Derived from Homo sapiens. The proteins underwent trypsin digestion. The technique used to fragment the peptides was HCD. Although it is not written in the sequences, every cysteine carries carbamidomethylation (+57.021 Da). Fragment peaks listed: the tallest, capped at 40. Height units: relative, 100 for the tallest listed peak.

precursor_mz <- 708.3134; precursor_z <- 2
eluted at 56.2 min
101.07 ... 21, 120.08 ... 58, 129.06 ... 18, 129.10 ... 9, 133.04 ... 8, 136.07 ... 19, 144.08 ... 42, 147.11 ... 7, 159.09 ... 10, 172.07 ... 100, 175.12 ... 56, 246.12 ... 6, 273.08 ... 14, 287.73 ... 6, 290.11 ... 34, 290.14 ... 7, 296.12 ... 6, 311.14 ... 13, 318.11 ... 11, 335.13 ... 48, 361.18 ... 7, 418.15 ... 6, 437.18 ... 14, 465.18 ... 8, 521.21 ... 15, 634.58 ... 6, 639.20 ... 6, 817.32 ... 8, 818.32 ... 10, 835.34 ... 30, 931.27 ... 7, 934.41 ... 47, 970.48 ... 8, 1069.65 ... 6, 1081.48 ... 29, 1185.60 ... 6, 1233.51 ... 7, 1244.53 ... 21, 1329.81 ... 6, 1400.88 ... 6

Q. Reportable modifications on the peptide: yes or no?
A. Yes, the peptide bears carbamylation on the N-terminus.

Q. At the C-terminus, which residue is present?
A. The residue is arginine (R).

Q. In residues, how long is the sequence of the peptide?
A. Peptide length = 10 residues.

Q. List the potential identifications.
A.
#1 (+43.01)-QYFVQWCADR (very high)

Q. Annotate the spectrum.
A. {"b(1)": 172.07, "F immonium": 120.08, "y(1)": 175.12, "b(2)": 335.13, "y(7)": 934.41, "a(1)": 144.08, "y(6)": 835.34, "y(8)": 1081.48, "Q immonium": 101.07, "y(9)": 1244.53, "Y immonium": 136.07, "y(4)": 521.21, "int(YF)": 311.14, "b(2)-NH3": 318.11, "y(6)-NH3": 818.32, "W immonium": 159.09, "b(3)-NH3": 465.18, "C(cam) immonium": 133.04, "y(6)-H2O": 817.32, "y(3)": 361.18, "y(2)": 290.14}

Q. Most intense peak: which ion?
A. Peak m/z 172.07 -> b(1): the first residue (Q), charge 1+.

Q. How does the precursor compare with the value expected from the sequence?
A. The calculated value is m/z 708.3117, and the resulting error is +2.4 ppm.

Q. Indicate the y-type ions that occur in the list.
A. y1, y2, y3, y4, y6, y7, y8 and y9.